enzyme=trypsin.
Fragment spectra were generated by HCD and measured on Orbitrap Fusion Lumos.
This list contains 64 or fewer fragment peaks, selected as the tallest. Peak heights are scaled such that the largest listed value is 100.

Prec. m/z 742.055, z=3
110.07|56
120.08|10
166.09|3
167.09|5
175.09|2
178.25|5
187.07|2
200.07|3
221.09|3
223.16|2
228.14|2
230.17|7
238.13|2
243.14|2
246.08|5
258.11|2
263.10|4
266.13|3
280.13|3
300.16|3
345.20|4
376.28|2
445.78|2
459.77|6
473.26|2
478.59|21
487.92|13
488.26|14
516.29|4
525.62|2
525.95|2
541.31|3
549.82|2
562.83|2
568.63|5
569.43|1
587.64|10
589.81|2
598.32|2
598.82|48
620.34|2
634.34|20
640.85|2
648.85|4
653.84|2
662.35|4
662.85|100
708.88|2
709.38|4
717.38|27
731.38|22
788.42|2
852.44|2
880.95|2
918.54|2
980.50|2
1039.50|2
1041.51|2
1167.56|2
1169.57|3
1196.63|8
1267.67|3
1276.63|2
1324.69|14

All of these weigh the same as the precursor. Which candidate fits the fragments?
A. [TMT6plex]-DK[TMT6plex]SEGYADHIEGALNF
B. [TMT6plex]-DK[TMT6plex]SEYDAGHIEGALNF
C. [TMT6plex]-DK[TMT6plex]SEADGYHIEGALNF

The answer is B. Matched b and y ions: 10 for A, 15 for B and 10 for C.

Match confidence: 0.99
Peak labels: b8^2 at 662.85, H immonium at 110.07, b6^2 at 598.82, b9^2 at 731.38, b7^2 at 634.34, b8 at 1324.69, F immonium at 120.08, b6 at 1196.63, tag ion at 230.17, b4^2 at 459.77, b1 at 345.20, y2-NH3 at 263.10, internal IEG at 300.16, y2 at 280.13, b7 at 1267.67, b5^2 at 541.31, internal AGH at 266.13, y1 at 166.09, internal LN at 228.14, b12^2 at 880.95, b11^2 at 852.44, internal EGA at 258.11, b4 at 918.54, internal IE at 243.14, b8-H2O^2 at 653.84, internal DA at 187.07, b6-H2O^2 at 589.81